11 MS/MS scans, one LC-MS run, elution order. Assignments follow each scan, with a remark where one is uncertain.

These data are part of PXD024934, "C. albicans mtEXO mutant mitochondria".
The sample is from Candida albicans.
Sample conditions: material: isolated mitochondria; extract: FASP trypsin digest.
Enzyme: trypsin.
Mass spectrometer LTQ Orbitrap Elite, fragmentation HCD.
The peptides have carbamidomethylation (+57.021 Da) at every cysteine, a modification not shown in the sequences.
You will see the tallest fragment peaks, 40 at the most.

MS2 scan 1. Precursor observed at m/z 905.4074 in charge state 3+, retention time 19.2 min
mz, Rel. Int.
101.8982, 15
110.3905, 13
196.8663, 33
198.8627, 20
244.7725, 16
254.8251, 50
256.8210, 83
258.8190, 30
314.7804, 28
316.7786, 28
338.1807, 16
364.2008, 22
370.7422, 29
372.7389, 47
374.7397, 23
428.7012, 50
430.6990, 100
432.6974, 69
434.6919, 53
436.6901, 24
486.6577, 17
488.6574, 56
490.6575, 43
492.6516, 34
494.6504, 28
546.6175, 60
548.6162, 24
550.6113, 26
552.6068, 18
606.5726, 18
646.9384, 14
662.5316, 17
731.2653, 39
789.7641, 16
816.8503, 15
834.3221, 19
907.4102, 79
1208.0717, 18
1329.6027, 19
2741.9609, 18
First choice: not identified

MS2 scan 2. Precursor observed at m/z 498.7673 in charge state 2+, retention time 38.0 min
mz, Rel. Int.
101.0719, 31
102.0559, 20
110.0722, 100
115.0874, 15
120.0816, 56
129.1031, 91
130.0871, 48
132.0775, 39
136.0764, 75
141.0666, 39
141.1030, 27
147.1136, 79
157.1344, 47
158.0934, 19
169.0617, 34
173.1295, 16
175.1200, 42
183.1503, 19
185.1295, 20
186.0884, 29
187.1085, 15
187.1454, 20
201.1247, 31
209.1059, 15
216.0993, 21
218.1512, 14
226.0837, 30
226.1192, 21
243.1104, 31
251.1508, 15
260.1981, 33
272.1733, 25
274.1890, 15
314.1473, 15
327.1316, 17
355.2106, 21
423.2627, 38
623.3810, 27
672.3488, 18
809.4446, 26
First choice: unidentified

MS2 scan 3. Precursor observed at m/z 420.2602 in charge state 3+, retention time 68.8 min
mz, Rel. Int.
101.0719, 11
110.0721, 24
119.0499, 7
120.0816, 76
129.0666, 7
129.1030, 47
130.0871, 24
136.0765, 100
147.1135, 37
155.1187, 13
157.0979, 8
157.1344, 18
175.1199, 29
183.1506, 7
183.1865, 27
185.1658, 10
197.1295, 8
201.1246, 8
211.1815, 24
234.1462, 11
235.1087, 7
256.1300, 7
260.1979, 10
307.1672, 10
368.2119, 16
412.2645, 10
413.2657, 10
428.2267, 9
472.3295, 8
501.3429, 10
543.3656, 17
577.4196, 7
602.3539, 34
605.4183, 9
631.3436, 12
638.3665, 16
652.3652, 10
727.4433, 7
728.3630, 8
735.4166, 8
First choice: unassigned

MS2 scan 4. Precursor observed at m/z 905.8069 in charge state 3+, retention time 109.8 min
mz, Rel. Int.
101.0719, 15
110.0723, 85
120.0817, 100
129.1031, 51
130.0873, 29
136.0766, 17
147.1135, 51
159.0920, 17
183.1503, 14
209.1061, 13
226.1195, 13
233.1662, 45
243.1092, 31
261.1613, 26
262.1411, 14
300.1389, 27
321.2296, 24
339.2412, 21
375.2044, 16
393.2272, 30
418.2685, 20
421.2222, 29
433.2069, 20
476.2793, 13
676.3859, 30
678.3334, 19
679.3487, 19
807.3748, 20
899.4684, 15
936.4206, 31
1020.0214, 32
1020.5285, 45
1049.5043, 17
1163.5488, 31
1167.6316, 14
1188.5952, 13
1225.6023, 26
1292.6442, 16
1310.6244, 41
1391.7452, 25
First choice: no peptide assigned

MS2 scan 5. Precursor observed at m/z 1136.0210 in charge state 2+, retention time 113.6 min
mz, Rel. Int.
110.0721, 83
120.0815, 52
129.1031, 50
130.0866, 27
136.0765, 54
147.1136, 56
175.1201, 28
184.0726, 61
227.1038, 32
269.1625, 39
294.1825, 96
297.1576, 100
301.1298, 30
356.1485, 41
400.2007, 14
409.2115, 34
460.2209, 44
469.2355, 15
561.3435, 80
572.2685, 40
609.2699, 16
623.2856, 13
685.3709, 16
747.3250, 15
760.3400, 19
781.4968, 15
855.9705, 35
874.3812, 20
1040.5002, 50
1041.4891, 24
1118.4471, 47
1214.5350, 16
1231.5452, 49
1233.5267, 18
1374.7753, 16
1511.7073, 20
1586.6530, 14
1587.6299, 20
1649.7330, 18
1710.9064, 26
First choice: unassigned

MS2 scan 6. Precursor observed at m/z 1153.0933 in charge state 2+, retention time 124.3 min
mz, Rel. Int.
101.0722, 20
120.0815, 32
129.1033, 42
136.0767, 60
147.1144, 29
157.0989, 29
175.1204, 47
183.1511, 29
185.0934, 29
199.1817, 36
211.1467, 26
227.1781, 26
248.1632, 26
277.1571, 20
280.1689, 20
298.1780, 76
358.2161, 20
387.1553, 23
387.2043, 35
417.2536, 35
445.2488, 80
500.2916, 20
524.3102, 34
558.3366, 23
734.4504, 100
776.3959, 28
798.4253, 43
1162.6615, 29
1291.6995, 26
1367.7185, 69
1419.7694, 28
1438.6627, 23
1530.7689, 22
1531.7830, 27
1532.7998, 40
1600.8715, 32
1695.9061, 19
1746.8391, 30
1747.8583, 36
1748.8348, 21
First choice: none found

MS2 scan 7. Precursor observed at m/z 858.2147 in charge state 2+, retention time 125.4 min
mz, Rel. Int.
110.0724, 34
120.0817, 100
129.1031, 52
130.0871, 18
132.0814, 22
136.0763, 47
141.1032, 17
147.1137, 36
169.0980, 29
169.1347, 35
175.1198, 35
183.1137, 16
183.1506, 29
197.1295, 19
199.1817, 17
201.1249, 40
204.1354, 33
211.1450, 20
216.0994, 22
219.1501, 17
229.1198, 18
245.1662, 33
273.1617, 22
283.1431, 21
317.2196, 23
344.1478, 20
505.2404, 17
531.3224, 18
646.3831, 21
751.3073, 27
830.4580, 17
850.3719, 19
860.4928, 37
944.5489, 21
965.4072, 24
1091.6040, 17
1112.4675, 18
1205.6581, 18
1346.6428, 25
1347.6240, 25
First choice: unknown

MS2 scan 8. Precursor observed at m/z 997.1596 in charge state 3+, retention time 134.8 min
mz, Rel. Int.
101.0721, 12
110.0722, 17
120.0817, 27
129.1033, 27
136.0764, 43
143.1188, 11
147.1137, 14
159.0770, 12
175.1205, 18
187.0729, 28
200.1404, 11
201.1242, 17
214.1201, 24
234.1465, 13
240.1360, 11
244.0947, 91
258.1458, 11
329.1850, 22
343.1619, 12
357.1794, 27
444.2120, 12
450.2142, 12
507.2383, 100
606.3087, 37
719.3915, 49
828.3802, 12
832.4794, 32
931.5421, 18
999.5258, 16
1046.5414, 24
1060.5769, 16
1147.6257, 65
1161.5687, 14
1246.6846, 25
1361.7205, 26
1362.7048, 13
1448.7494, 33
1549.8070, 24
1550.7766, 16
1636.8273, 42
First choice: GGVEYYTEPGGIHAGLVYVECLDYISK (50%)
Explained peaks: 147.1137 = y1, 234.1465 = y2, 214.1201 = b3, 343.1619 = b4, 129.1033 = y1-18, 110.0722 = imm. H, 136.0764 = imm. Y

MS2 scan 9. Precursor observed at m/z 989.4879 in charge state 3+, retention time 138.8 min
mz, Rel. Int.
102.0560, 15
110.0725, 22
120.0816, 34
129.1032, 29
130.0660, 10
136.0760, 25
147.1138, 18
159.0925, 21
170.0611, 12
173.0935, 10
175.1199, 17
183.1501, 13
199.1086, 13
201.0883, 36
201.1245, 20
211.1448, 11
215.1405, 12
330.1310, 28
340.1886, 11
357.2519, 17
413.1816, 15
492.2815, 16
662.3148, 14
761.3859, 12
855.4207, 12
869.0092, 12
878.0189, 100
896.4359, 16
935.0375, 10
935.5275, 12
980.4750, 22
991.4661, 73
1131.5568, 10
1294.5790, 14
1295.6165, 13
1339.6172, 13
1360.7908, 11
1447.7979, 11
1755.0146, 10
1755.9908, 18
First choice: unassigned

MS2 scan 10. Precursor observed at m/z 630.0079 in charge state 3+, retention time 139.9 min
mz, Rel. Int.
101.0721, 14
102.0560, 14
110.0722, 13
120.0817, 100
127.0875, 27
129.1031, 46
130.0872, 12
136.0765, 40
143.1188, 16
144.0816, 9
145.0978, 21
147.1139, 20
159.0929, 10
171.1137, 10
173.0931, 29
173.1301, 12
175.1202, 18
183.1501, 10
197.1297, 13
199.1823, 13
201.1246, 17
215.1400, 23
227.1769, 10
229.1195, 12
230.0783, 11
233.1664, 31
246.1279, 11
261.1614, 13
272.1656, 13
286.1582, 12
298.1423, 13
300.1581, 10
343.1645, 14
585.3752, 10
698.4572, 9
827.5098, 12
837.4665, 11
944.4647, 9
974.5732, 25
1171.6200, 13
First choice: none found

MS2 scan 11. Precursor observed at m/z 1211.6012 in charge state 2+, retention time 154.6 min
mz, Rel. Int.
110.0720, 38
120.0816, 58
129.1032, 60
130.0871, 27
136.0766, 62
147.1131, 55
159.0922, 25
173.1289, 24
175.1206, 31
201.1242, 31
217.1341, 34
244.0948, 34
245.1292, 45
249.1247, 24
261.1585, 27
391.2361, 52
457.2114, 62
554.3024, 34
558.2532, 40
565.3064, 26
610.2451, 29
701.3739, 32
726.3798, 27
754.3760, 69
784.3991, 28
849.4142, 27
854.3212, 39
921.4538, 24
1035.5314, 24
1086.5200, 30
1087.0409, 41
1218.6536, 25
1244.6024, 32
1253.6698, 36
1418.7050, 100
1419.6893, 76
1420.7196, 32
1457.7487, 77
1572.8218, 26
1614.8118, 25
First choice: none found